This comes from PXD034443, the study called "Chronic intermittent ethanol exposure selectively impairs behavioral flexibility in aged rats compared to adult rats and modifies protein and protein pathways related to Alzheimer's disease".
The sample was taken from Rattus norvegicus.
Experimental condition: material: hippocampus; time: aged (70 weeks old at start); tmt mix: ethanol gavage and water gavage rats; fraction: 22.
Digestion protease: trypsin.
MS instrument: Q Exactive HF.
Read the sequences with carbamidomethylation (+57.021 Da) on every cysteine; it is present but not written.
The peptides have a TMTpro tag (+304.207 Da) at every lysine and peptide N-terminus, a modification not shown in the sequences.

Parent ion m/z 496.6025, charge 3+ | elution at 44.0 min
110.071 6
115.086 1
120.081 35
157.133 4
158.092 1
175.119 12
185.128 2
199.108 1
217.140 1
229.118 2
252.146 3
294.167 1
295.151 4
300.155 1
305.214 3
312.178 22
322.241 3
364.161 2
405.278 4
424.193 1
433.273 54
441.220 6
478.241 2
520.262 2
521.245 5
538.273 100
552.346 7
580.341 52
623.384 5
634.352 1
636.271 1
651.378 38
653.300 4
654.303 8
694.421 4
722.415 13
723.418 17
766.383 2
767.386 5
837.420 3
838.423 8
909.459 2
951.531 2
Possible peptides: {"QFAALDPEHR": "99%"}
Mods: only the fixed ones
Precursor mass error: +0.2 ppm
Backbone bonds with an ion: 9 of 9
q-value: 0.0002
Organism: Rattus norvegicus
Measured neutral mass: 1486.786 Da
Residues the ladder does not order: none
Marked peaks:
110.071 6 imm. H
115.086 1 ?
120.081 35 imm. F
157.133 4 internal AL-CO
158.092 1 y1-NH3
175.119 12 y1
185.128 2 internal AL
199.108 1 ?
217.140 1 ?
229.118 2 internal LD
252.146 3 ?
294.167 1 y2-H2O
295.151 4 y2-NH3
300.155 1 internal ALD
305.214 3 whole tag
312.178 22 y2
322.241 3 ?
364.161 2 internal PEH
405.278 4 a1
424.193 1 y3-NH3
433.273 54 b1
441.220 6 y3
478.241 2 ?
520.262 2 y4-H2O
521.245 5 y4-NH3
538.273 100 y4
552.346 7 a2
580.341 52 b2
623.384 5 a3
634.352 1 b3-NH3
636.271 1 y5-NH3
651.378 38 b3
653.300 4 y5
654.303 8 ?
694.421 4 a4
722.415 13 b4
723.418 17 ?
766.383 2 y6
767.386 5 ?
837.420 3 y7
838.423 8 ?
909.459 2 ?
951.531 2 ?